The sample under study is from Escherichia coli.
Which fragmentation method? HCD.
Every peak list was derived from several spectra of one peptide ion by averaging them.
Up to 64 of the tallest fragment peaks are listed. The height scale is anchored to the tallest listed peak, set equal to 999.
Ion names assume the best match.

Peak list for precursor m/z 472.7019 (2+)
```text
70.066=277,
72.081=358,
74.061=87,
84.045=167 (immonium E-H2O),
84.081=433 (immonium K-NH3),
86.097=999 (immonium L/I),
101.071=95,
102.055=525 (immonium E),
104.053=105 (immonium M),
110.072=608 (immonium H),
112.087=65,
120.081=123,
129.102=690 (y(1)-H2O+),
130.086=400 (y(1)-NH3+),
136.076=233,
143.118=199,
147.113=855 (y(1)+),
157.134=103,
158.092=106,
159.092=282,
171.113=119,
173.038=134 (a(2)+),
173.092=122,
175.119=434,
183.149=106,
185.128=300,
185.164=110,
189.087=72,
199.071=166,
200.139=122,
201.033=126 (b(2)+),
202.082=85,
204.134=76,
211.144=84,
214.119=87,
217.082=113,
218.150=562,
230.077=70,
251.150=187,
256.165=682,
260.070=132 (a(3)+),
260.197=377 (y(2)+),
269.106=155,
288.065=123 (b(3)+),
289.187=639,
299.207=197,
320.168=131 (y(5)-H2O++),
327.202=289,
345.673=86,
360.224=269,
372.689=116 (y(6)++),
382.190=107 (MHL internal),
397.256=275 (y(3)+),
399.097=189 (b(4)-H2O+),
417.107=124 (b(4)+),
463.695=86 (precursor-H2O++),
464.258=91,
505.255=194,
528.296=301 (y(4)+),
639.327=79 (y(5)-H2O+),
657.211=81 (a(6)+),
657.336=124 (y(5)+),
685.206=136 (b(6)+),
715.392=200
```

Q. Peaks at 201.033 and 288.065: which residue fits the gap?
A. A gap of 87.032 fits serine (S), residue mass 87.032.

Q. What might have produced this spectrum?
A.
1) C(pyrocam)GSEMHLK, 99%

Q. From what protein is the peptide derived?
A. DNA topoisomerase 1 (topA, P06612), residues 714 to 721.

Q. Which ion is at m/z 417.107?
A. That's b(4)+ at m/z 417.107, in other words the first 4 residues (CGSE), charge 1+.